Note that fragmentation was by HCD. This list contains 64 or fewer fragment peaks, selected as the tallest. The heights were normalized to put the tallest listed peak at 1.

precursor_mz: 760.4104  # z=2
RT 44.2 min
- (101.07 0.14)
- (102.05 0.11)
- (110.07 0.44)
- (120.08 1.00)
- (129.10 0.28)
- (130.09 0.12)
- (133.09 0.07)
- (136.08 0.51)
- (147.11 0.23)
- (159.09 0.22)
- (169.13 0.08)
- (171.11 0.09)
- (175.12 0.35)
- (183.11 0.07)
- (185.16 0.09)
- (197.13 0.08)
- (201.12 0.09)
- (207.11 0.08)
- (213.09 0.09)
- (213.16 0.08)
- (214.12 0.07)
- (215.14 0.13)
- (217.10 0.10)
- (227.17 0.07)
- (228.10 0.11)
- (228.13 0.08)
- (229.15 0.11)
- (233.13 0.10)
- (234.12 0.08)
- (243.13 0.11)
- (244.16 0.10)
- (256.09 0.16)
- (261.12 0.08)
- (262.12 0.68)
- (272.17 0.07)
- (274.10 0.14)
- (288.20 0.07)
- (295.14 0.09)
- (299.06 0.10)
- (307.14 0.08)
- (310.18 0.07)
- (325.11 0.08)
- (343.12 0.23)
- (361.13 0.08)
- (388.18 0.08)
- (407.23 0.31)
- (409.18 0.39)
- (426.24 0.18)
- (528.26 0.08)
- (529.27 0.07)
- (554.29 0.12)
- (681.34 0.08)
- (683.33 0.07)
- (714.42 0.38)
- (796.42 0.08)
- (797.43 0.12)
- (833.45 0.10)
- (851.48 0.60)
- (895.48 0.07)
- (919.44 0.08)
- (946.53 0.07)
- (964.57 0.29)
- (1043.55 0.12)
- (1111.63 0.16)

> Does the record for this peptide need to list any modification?
No, there is none to report.

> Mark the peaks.
y(1)	175.12
y(2)	288.20
y(6)	714.42
y(7)	851.48
y(7)++	426.24
y(8)	964.57
y(9)	1111.63
b(2)	262.12
b(3)	409.18
a(2)	234.12
internal NL	228.13
internal FF	295.14
immonium Q	101.07
immonium H	110.07
immonium F	120.08

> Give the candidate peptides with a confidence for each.
- FNFFIHNLAQLR - 99%

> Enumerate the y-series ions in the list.
y1, y2, y6, y7, y8 and y9.